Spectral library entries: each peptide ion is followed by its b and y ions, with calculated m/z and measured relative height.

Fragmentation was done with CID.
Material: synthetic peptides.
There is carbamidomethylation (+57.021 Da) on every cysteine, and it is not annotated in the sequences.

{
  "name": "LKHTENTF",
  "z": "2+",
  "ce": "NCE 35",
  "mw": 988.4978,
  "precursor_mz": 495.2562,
  "mass": [166.086,242.186,267.134,305.171,362.193,379.245,381.177,412.717,438.714,480.293,510.219,609.336,611.267,723.378,748.326,824.426,876.421],
  "h": [169,277,205,12,84,169,120,999,120,253,48,156,96,205,493,241,12],
  "label": ["y1","b2","y2","b5(2+)","b6(2+)","b3","y3","b7(2+)","y7(2+)","b4","y4","b5","y5","b6","y6","b7","y7"]
}

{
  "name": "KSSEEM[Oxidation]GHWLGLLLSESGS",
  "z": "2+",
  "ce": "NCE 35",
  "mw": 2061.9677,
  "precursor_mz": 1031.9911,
  "mass": [379.146,432.209,466.178,544.727,561.251,579.262,601.269,629.780,649.841,678.351,686.322,692.346,708.287,742.864,765.308,799.406,805.430,816.390,842.922,862.452,880.912,902.367,907.443,924.428,950.959,967.944,975.536,979.470,1088.447,1161.615,1201.531,1258.552,1298.674,1355.695,1371.636,1484.720,1502.731,1597.804,1631.773,1684.836,1760.816,1847.848,1934.880],
  "h": [30,40,180,20,190,250,50,60,30,60,300,320,90,679,80,999,80,40,500,300,40,509,729,70,839,100,490,899,529,320,999,170,100,120,719,619,120,500,50,30,20,30,20],
  "label": ["y4","b4","y5","b9(2+)","b5","y6","b10(2+)","b11(2+)","y12(2+)","y13(2+)","b12(2+)","y7","b6","b13(2+)","b7","b14(2+)","y8","y15(2+)","b15(2+)","y9","y16(2+)","b8","b16(2+)","y17(2+)","b17(2+)","y18(2+)","y10","b18(2+)","b9","y11","b10","b11","y12","y13","b12","b13","y14","b14","y15","b15","y16","y17","y18"]
}

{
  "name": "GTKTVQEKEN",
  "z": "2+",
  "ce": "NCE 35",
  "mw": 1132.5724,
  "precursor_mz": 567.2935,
  "mass": [244.147,262.103,287.171,308.177,372.698,373.688,388.219,390.198,424.211,436.745,487.287,488.259,501.267,519.241,538.783,615.346,647.299,744.389,746.368,847.416,872.484,975.511,1001.526],
  "h": [120,260,80,40,60,20,60,160,40,60,280,360,999,220,360,60,200,180,160,400,320,20,60],
  "label": ["b5(2+)","y2","b3","b6(2+)","b7(2+)","y6(2+)","b4","y3","y7(2+)","b8(2+)","b5","y8(2+)","b9(2+)","y4","y9(2+)","b6","y5","b7","y6","y7","b8","y8","b9"]
}

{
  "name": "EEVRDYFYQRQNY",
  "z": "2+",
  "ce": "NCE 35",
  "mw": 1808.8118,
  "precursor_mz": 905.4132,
  "mass": [514.262,580.284,629.289,693.826,708.342,726.836,757.855,776.371,792.352,814.876,840.892,871.406,939.421,1018.474,1102.484,1181.537,1230.543,1296.564],
  "h": [20,20,190,70,40,20,40,999,519,190,190,40,40,50,40,250,30,60],
  "label": ["b4","y4","b5","b10(2+)","y5","y10(2+)","b11(2+)","y11(2+)","b6","b12(2+)","y12(2+)","y6","b7","y7","b8","y8","b9","y9"]
}

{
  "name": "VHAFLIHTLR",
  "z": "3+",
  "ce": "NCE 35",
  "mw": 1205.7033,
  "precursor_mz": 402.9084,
  "mass": [175.119,237.135,263.658,288.203,308.172,320.200,376.742,389.251,409.737,450.277,460.261,485.795,526.310,554.325,568.324,639.394,681.408,752.478],
  "h": [20,310,140,30,40,20,80,150,10,110,10,999,170,100,70,50,70,30],
  "label": ["y1","b2","y4(2+)","y2","b3","y5(2+)","y6(2+)","y3","b7(2+)","y7(2+)","b8(2+)","y8(2+)","y4","y9(2+)","b5","y5","b6","y6"]
}

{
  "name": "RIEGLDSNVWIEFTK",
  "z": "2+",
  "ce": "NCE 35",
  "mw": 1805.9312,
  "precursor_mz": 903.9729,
  "mass": [270.192,395.229,399.235,456.257,492.759,518.777,524.271,562.293,569.341,585.799,619.806,637.356,642.341,676.348,684.367,706.862,769.380,771.400,780.396,823.435,825.922,830.920,885.442,922.503,984.511,1036.546,1123.578,1170.590,1238.605,1283.674,1408.711,1412.717,1537.753,1559.785,1650.837,1660.833],
  "h": [20,270,190,20,60,60,280,60,90,110,40,280,110,40,999,180,60,90,170,380,30,150,240,60,759,20,629,529,70,619,160,579,20,210,30,110],
  "label": ["b2","y3","b3","b4","b9(2+)","y8(2+)","y4","y9(2+)","b5","b10(2+)","y10(2+)","y5","b11(2+)","y11(2+)","b6","b12(2+)","y13(2+)","b7","b13(2+)","y6","y14(2+)","b14(2+)","b8","y7","b9","y8","y9","b10","y10","b11","y12","b12","y13","b13","y14","b14"]
}

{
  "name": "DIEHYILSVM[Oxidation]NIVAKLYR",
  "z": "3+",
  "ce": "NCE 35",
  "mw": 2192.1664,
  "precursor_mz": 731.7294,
  "mass": [325.703,338.182,375.237,431.779,451.266,488.801,495.220,562.318,579.361,609.297,611.852,650.398,655.368,658.283,666.319,711.911,722.861,749.467,768.453,771.367,772.395,849.984,862.551,871.961,884.451,918.514,971.483,976.594,983.035,1010.035,1070.552,1123.629,1217.587,1331.630],
  "h": [37,74,148,74,222,111,222,185,222,111,148,703,814,481,222,703,481,962,814,259,111,999,148,37,370,518,111,296,444,37,37,37,74,74],
  "label": ["y5(2+)","y2","y6(2+)","y7(2+)","y3","y8(2+)","b4","y9(2+)","y4","b10(2+)","y10(2+)","y5","y11(2+)","b5","b11(2+)","y12(2+)","b12(2+)","y6","y13(2+)","b6","b13(2+)","y14(2+)","y7","b15(2+)","b7","y15(2+)","b8","y8","y16(2+)","b17(2+)","b9","y9","b10","b11"]
}

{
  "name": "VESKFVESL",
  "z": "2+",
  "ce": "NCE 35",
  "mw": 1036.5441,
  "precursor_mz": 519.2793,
  "mass": [219.134,229.118,316.150,348.177,410.216,444.245,447.245,453.732,469.745,591.314,594.313,690.382,722.408,809.440,819.425,906.457,938.483],
  "h": [250,380,30,90,20,130,30,180,20,60,50,280,50,999,410,160,70],
  "label": ["y2","b2","b3","y3","b7(2+)","b4","y4","b8(2+)","y8(2+)","b5","y5","b6","y6","y7","b7","b8","y8"]
}

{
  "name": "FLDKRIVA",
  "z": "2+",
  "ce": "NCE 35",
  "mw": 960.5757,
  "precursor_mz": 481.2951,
  "mass": [189.123,229.658,261.160,293.705,302.207,330.695,351.219,376.187,387.237,407.761,436.771,458.309,504.282,586.404,660.383,701.430,773.467,814.515,872.535],
  "h": [40,10,280,120,10,30,320,250,80,270,779,210,30,529,60,999,70,40,10],
  "label": ["y2","y4(2+)","b2","y5(2+)","y3","b5(2+)","y6(2+)","b3","b6(2+)","y7(2+)","b7(2+)","y4","b4","y5","b5","y6","b6","y7","b7"]
}

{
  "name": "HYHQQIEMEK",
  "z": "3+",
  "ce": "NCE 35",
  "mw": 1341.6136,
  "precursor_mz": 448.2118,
  "mass": [147.113,219.598,276.155,283.627,301.130,325.165,347.656,389.194,404.198,407.196,438.188,468.720,521.753,534.240,536.238,566.247,598.761,603.285,649.323,694.306,777.381,807.390,905.440,936.432,1067.473],
  "h": [150,80,90,370,240,130,999,40,330,360,799,509,60,450,579,200,290,440,629,120,200,90,40,70,20],
  "label": ["y1","b3(2+)","y2","b4(2+)","b2","y5(2+)","b5(2+)","y6(2+)","b6(2+)","y3","b3","b7(2+)","y8(2+)","b8(2+)","y4","b4","b9(2+)","y9(2+)","y5","b5","y6","b6","y7","b7","b8"]
}

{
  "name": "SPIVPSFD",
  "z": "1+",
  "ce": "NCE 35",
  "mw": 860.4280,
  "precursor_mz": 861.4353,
  "mass": [281.113,298.176,368.145,397.245,465.198,494.297,564.266,581.329,728.398],
  "h": [60,40,10,120,999,10,120,20,140],
  "label": ["y2","b3","y3","b4","y4","b5","y5","b6","b7"]
}

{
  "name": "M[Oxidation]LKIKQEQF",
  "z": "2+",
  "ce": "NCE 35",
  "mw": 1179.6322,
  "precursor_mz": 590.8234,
  "mass": [261.127,294.145,379.733,389.222,396.716,423.187,444.255,460.764,502.306,508.284,517.306,551.246,630.401,679.341,758.459,792.425,887.502,920.520,1033.604],
  "h": [478,217,130,304,87,43,130,478,695,999,869,348,304,652,261,999,521,565,43],
  "label": ["b2","y2","b6(2+)","b3","y6(2+)","y3","b7(2+)","y7(2+)","b4","b8(2+)","y8(2+)","y4","b5","y5","b6","y6","b7","y7","y8"]
}

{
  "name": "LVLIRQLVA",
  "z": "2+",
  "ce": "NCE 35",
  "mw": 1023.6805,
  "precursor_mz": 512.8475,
  "mass": [189.123,213.160,326.244,362.247,406.771,418.789,430.266,439.328,456.305,468.324,586.367,595.429,699.451,723.488,812.535,836.572],
  "h": [50,70,40,30,90,240,20,30,60,999,70,30,70,40,220,270],
  "label": ["y2","b2","b3","b6(2+)","y7(2+)","b7(2+)","y4","b4","y8(2+)","b8(2+)","y5","b5","y6","b6","y7","b7"]
}